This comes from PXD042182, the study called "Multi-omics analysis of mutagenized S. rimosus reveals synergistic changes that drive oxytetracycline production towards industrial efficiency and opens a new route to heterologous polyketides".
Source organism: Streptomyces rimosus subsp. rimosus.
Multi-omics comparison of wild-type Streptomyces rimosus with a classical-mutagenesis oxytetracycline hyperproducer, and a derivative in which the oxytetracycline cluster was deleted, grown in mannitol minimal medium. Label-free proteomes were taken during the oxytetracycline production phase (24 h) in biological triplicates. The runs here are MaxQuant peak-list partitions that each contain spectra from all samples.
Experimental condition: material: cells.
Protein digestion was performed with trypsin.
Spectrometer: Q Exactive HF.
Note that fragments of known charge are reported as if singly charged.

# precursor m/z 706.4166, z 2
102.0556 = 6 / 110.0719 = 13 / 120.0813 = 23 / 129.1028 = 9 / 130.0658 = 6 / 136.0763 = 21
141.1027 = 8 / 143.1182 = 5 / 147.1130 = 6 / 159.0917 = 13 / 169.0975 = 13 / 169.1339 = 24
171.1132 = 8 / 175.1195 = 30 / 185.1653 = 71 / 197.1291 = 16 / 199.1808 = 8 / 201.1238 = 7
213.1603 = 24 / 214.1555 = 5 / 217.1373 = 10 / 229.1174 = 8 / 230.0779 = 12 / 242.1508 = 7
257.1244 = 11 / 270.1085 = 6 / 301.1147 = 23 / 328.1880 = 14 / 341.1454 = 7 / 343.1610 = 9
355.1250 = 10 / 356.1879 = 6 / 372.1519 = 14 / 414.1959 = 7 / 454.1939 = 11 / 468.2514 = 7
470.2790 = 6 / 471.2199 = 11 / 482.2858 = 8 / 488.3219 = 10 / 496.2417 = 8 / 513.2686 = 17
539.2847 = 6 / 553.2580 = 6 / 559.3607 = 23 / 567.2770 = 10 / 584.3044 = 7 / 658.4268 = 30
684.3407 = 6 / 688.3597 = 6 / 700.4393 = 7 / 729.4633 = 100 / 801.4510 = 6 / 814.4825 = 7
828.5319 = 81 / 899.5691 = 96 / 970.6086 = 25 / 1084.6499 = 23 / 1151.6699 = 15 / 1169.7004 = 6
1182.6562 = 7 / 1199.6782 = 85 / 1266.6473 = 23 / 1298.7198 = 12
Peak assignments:
y1 175.1195
y4 488.3219
y5 559.3607
y6 658.4268
y7 729.4633
y8 828.5319
y9 899.5691
y10 970.6086
y11 1084.6499
y12 1199.6782
b2 213.1603
b3 328.1880
b5 513.2686
b6 584.3044
y12-NH3 1182.6562
b5-NH3 496.2417
b6-NH3 567.2770
a2 185.1653
internal AV-CO 143.1182
internal AV 171.1132
internal SL 201.1238
internal ID 229.1174
internal DN 230.0779
internal AAV 242.1508
internal NAA 257.1244
internal DNA 301.1147
internal IDN 343.1610
internal DNAA 372.1519
Match: VIDNAAVAVASLLR (confidence 99%)
Modified residues: none
Elemental formula: C62H110N18O19
Matched intensity: 68%
Bonds covered: 10 of 13
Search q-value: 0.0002